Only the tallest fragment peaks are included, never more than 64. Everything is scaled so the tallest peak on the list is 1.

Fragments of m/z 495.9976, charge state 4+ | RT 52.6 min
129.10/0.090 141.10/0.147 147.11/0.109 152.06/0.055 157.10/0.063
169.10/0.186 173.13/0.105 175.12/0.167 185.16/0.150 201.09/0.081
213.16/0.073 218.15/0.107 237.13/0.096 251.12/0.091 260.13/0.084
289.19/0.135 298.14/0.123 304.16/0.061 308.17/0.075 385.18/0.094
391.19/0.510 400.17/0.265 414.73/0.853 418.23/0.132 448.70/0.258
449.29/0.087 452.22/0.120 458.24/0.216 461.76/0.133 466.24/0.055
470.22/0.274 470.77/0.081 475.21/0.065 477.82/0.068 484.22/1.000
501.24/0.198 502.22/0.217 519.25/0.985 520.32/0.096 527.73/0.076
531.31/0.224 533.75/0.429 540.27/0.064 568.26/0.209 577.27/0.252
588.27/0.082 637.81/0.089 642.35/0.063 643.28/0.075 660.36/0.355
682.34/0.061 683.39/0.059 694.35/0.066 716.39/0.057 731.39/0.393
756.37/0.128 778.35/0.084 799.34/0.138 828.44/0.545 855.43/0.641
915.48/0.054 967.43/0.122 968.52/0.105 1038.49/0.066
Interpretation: M[Oxidation]KEHEGAPAVSPAELEAAK, 0.99
Modified residues: oxidation on M1
Molecular formula: C84H137N23O30S
Calculated monoisotopic mass: 1979.9622 Da
Mass error: -0.5 ppm
Intensity explained: 55%
Bonds covered: 12 of 18
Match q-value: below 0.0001
Protein: asparagine--tRNA ligase (CHLRE_03g193800v5, A0A2K3DYJ4)
Organism: Chlamydomonas reinhardtii
Measured neutral mass: 1979.961 Da
Labelled peaks: [(129.10, "y1-H2O"), (141.10, "AP-CO internal"), (147.11, "y1"), (169.10, "AP internal"), (201.09, "AE internal"), (218.15, "y2"), (289.19, "y3"), (298.14, "PAE internal"), (385.18, "b11(3+)"), (400.17, "b7(2+)"), (414.73, "y8(2+)"), (418.23, "y4"), (448.70, "b8(2+)"), (458.24, "y9(2+)"), (475.21, "b9-H2O(2+)"), (484.22, "b9(2+)"), (531.31, "y5"), (533.75, "b10(2+)"), (540.27, "PAELE internal"), (568.26, "b11-H2O(2+)"), (577.27, "b11(2+)"), (642.35, "y6-H2O"), (660.36, "y6"), (731.39, "y7"), (799.34, "b7"), (828.44, "y8"), (915.48, "y9"), (967.43, "b9")]

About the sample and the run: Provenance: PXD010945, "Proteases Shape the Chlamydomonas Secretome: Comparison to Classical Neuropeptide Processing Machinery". The sample was sourced from Chlamydomonas reinhardtii. The sample: material: soluble secretome of mating gametes; extract: SDS-PAGE gel slice, tryptic digest. Protein cleavage by trypsin. Mass spectrometer used: Orbitrap Fusion.